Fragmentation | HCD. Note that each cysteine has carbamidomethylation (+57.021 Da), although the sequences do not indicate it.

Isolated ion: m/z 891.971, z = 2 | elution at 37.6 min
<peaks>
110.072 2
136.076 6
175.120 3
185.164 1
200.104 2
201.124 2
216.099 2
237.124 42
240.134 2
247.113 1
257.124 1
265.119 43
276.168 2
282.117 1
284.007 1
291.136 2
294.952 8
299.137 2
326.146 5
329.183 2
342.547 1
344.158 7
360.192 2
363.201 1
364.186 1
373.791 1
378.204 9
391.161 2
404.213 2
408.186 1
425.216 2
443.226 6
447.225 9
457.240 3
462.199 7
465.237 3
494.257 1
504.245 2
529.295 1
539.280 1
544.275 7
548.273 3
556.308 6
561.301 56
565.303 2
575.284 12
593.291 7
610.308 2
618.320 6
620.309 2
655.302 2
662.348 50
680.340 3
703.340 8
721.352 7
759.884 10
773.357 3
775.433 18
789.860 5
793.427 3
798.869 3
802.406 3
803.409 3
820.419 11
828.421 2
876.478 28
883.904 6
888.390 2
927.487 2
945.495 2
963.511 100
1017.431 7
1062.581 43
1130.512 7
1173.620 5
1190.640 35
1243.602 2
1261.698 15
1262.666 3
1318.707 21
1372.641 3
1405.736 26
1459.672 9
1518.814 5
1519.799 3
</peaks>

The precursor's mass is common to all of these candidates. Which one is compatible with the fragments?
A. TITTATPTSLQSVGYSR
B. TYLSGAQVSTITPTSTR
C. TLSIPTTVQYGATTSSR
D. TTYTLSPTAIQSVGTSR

B fits best. Matches (b and y ions) = 2 for A, 19 for B, 1 for C and 2 for D.

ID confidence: 99%
Peak annotations:
| m/z | ion |
|---|---|
| 175.12 | y1+ |
| 276.17 | y2+ |
| 363.20 | y3+ |
| 561.30 | y5+ |
| 662.35 | y6+ |
| 775.43 | y7+ |
| 876.48 | y8+ |
| 963.51 | y9+ |
| 1062.58 | y10+ |
| 1190.64 | y11+ |
| 1318.71 | y13+ |
| 1405.74 | y14+ |
| 1518.81 | y15+ |
| 265.12 | b2+ |
| 378.20 | b3+ |
| 465.24 | b4+ |
| 593.29 | b6+ |
| 721.35 | b7+ |
| 820.42 | b8+ |
| 544.28 | y5-NH3+ |
| 945.50 | y9-H2O+ |
| 1173.62 | y11-NH3+ |
| 360.19 | b3-H2O+ |
| 447.23 | b4-H2O+ |
| 504.25 | b5-H2O+ |
| 575.28 | b6-H2O+ |
| 703.34 | b7-H2O+ |
| 802.41 | b8-H2O+ |
| 237.12 | a2+ |
| 565.30 | a6+ |
| 200.10 | internal AQ |
| 201.12 | internal LS |
| 216.10 | internal SGA |
| 257.12 | internal GAQ |
| 329.18 | internal LSGA |
| 344.16 | internal SGAQ |
| 364.19 | internal YLS |
| 136.08 | imm. Y |